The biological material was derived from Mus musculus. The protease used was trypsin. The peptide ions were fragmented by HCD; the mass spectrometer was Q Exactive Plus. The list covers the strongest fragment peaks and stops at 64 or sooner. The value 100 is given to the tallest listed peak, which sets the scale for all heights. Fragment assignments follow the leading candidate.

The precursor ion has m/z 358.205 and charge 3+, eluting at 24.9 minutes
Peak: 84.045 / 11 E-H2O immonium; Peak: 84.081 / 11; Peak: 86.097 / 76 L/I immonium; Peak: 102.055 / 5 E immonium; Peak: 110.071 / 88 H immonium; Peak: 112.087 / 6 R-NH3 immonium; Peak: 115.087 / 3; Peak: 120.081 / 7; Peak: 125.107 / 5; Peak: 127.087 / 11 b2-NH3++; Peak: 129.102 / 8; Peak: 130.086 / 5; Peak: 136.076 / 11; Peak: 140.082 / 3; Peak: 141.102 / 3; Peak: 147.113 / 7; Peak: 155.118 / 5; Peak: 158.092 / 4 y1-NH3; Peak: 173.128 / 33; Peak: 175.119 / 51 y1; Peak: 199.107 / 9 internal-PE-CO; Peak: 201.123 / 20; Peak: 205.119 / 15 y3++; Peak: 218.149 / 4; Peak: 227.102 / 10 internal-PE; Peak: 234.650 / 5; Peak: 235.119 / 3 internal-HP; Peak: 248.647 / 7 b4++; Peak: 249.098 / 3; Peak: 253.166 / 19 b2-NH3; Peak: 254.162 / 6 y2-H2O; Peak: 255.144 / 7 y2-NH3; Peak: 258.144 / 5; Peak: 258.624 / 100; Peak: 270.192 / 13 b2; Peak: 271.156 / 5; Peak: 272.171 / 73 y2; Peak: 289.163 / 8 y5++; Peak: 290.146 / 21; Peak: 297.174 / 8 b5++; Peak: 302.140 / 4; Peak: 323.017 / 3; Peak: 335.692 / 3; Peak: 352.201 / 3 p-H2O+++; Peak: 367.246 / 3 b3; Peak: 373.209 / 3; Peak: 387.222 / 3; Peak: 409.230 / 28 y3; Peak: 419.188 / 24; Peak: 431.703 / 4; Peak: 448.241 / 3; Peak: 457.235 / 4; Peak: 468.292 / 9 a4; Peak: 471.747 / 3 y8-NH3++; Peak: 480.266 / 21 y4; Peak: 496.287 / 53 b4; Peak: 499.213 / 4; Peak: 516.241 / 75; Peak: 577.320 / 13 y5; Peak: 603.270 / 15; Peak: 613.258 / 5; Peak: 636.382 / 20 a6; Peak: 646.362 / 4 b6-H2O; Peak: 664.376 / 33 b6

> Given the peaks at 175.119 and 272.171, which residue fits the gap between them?
Here the gap is 97.052, a match for proline (P) with its residue mass of 97.053.

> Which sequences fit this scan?
IRPEPAHPR (firm)

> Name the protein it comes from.
Cell adhesion molecule 3 (Cadm3, Q99N28), residues 235 to 243.

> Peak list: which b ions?
b2, b3, b4, b5 and b6.